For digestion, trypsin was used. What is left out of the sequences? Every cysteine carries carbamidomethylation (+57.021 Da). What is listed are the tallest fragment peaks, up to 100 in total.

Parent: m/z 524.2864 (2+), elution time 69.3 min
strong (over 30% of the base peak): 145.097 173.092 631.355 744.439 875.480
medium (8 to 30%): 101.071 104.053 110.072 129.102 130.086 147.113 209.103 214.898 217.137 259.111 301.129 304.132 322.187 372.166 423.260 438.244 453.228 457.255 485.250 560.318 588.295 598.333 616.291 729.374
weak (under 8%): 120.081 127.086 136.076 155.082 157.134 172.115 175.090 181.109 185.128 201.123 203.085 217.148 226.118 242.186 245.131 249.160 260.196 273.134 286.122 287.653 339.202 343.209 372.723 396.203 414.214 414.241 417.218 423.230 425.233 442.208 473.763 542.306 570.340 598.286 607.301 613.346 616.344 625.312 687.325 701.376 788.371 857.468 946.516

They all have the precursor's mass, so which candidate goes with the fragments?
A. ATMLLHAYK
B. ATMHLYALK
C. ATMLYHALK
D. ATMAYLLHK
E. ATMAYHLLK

Option C: ATMLYHALK. Ion matches (b and y): 9 for A, 9 for B, 11 for C, 7 for D and 9 for E.

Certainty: 90%
Other candidates: TAMLYHALK (confidence 5%)
Fragment annotation for the first candidate:
| m/z | ion |
|---|---|
| 104.053 | immonium M |
| 110.072 | immonium H |
| 129.102 | y_1-18 |
| 130.086 | y_1-17 |
| 136.076 | immonium Y |
| 145.097 | a_2 |
| 147.113 | y_1 |
| 155.082 | b_2-18 |
| 157.134 | internal-AL-28 |
| 173.092 | b_2 |
| 181.109 | internal-HA-28 |
| 185.128 | internal-AL |
| 209.103 | internal-HA |
| 217.137 | internal-ML-28 |
| 242.186 | y_2-18 |
| 245.131 | internal-ML |
| 260.196 | y_2 |
| 273.134 | internal-YH-28 |
| 286.122 | b_3-18 |
| 301.129 | internal-YH |
| 304.132 | b_3 |
| 322.187 | internal-HAL |
| 372.166 | internal-YHA |
| 372.723 | y_6^2 |
| 414.214 | internal-LYH |
| 417.218 | b_4 |
| 438.244 | y_7^2 |
| 485.250 | internal-LYHA |
| 631.355 | y_5 |
| 744.439 | y_6 |
| 788.371 | b_7 |
| 875.480 | y_7 |